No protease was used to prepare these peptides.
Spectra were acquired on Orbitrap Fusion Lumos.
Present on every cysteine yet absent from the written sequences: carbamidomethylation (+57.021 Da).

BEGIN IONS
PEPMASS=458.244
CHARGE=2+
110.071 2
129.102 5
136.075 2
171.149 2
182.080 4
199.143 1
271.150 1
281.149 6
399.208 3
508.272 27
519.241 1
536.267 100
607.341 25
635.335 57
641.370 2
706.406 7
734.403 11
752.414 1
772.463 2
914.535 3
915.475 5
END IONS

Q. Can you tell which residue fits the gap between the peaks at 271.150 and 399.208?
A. That is a gap of 128.058, so it matches glutamine (Q) (residue mass 128.059).

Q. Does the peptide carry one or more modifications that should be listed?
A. None.

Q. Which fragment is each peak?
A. 182.080 is y(1); 281.149 is y(2); 271.150 is b(2); 399.208 is b(3); 536.267 is b(4); 635.335 is b(5); 734.403 is b(6); 519.241 is b(4)-NH3; 508.272 is a(4); 607.341 is a(5); 706.406 is a(6); 915.475 is p; 171.149 is VV-CO internal; 199.143 is VV internal; 110.071 is Imm-H; 136.075 is Imm-Y

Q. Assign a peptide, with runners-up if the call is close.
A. NRQHVVY, probability 85%

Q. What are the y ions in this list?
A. y1 and y2.

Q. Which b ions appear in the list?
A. b2, b3, b4, b5 and b6.

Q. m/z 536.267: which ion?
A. m/z 536.267, ion b(4), the first 4 residues (NRQH), charge 1+.